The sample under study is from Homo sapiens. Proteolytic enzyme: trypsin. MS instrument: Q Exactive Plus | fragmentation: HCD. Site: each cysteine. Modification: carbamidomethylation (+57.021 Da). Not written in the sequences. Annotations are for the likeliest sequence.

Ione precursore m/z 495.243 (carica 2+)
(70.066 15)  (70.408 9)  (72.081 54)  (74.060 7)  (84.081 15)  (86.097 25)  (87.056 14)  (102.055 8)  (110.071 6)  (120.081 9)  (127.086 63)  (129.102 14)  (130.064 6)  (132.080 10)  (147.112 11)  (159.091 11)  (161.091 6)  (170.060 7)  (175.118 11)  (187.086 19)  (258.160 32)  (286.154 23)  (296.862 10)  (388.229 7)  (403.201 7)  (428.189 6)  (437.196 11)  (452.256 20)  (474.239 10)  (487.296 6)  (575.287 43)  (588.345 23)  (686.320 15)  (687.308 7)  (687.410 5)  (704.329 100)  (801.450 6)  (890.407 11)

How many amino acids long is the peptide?
Number of residues: 8.

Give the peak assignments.
72.081,imm V
74.060,imm T
87.056,imm N
102.055,imm E
159.091,imm W
175.118,y1
258.160,a2
286.154,b2
403.201,y3
437.196,y7-NH3 2+
474.239,y4
575.287,y5
686.320,y6-H2O
687.308,y6-NH3
704.329,y6
890.407,y7

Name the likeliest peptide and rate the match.
VWETANNR
Confidence in the match: confident, 99%
Probably mixed in: STNVTVAAAR, 2+, precursor 495.27. Ions: y4 388.229, y5 487.296, y6 588.345, y7 687.410, y8 801.450